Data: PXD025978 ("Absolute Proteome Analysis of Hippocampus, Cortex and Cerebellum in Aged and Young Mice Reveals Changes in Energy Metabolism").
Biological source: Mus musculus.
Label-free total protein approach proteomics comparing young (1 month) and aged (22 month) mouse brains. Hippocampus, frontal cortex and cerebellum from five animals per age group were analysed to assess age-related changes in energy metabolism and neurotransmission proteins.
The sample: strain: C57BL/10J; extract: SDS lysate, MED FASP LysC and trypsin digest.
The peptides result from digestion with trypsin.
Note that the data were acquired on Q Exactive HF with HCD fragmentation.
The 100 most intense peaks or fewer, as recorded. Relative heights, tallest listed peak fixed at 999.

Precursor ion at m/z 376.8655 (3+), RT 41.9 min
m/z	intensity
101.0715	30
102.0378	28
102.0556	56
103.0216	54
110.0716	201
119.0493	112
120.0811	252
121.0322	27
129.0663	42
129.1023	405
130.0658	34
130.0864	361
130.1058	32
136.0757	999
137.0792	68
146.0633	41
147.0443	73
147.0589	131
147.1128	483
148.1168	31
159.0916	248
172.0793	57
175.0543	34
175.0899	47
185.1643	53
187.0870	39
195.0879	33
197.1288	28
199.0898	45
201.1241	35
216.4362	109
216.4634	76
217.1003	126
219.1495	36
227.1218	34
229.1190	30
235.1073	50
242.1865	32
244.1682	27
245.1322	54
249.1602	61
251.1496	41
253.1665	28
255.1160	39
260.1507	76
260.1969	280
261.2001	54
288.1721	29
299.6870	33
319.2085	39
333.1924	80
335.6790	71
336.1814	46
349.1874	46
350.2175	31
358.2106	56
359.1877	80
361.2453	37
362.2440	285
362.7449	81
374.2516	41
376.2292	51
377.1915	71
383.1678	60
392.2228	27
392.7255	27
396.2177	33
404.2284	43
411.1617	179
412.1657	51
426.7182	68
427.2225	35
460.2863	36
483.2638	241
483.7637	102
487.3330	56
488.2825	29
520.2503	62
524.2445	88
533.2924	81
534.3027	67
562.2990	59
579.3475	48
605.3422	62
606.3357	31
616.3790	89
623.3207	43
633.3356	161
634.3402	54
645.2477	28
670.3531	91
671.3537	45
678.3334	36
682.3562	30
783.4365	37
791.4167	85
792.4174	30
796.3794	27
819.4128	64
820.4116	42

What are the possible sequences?
YLREYAWK
Confidence in the match: 99%

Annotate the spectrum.
102.0556 E immonium, 129.1023 y1-H2O, 130.0864 y1-NH3, 130.1058 y1-H2O isotope, 136.0757 Y immonium, 137.0792 Y immonium isotope, 147.1128 y1, 148.1168 y1 isotope, 159.0916 W immonium, 249.1602 a2, 333.1924 y2, 404.2284 y3, 426.7182 y6 2+, 427.2225 y6 2+ isotope, 483.2638 y7 2+, 483.7637 y7 2+ isotope, 520.2503 int. REYA, 534.3027 a4, 562.2990 b4

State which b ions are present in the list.
b4.

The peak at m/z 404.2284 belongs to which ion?
At m/z 404.2284: y3, corresponding to the last 3 residues (AWK), charge 1+.